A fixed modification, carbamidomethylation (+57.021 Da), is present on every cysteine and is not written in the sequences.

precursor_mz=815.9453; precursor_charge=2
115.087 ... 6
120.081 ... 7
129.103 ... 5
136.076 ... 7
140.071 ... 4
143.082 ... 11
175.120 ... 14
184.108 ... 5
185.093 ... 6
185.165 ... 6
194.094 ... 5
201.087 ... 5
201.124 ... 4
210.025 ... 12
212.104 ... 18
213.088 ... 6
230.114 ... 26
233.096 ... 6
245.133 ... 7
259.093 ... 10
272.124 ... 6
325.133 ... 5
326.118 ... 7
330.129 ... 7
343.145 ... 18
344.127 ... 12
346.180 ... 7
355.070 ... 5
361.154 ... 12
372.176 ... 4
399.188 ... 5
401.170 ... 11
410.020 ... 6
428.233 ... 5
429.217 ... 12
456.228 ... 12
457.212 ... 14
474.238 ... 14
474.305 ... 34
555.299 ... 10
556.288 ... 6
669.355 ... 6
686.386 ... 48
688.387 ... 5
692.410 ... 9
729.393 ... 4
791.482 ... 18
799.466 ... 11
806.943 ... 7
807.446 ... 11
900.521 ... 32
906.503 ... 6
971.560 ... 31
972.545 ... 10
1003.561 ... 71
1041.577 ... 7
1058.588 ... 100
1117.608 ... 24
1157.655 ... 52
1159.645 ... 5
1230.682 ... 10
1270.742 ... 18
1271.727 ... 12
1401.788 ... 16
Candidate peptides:
  QTMLVSATIPDSVIR, confident, 99%
Modifications: none | Theoretical neutral mass: 1629.8760 Da | Explained intensity: 62% | Bond coverage: 10 of 14 | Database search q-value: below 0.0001 | From protein: ATP-dependent RNA helicase (FUG_LOCUS89374, A0A4E9DTW5) | Protein's organism: Gibberella zeae | Measured neutral mass: 1629.876 Da
Matched peaks:
115.087 ... 6 [?]
120.081 ... 7 [?]
129.103 ... 5 [?]
136.076 ... 7 [?]
140.071 ... 4 [?]
143.082 ... 11 [?]
175.120 ... 14 [y1]
184.108 ... 5 [?]
185.093 ... 6 [?]
185.165 ... 6 [?]
194.094 ... 5 [?]
201.087 ... 5 [?]
201.124 ... 4 [?]
210.025 ... 12 [?]
212.104 ... 18 [b2-H2O]
213.088 ... 6 [b2-NH3]
230.114 ... 26 [b2]
233.096 ... 6 [int TM]
245.133 ... 7 [int ML]
259.093 ... 10 [?]
272.124 ... 6 [?]
325.133 ... 5 [?]
326.118 ... 7 [?]
330.129 ... 7 [?]
343.145 ... 18 [b3-H2O]
344.127 ... 12 [b3-NH3]
346.180 ... 7 [int TML]
355.070 ... 5 [?]
361.154 ... 12 [b3]
372.176 ... 4 [?]
399.188 ... 5 [int PDSV]
401.170 ... 11 [?]
410.020 ... 6 [?]
428.233 ... 5 [?]
429.217 ... 12 [?]
456.228 ... 12 [b4-H2O]
457.212 ... 14 [b4-NH3]
474.238 ... 14 [b4]
474.305 ... 34 [y4]
555.299 ... 10 [b5-H2O]
556.288 ... 6 [b5-NH3]
669.355 ... 6 [y6-NH3]
686.386 ... 48 [y6]
688.387 ... 5 [?]
692.410 ... 9 [?]
729.393 ... 4 [?]
791.482 ... 18 [?]
799.466 ... 11 [y7]
806.943 ... 7 [p-H2O 2+]
807.446 ... 11 [p-H2O 2+ M+1]
900.521 ... 32 [y8]
906.503 ... 6 [?]
971.560 ... 31 [y9]
972.545 ... 10 [?]
1003.561 ... 71 [?]
1041.577 ... 7 [?]
1058.588 ... 100 [y10]
1117.608 ... 24 [?]
1157.655 ... 52 [y11]
1159.645 ... 5 [?]
1230.682 ... 10 [?]
1270.742 ... 18 [y12]
1271.727 ... 12 [?]
1401.788 ... 16 [y13]
Likely co-fragmented peptide: AAEELNPDVSAVFIR (2+, m/z 815.92): b2 143.08, b3 272.12, b4 401.17, y6 692.41, y7 791.48, y8 906.50, y9 1003.56, y10 1117.61, y11 1230.68

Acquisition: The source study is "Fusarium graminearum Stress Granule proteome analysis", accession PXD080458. Sample species: Fusarium graminearum. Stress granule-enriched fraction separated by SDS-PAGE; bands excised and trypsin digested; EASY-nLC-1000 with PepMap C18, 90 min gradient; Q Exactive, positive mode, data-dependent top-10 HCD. Experimental condition: extract: stress granule-enriched fraction. Proteins were cut into peptides with trypsin. Acquired on Q Exactive.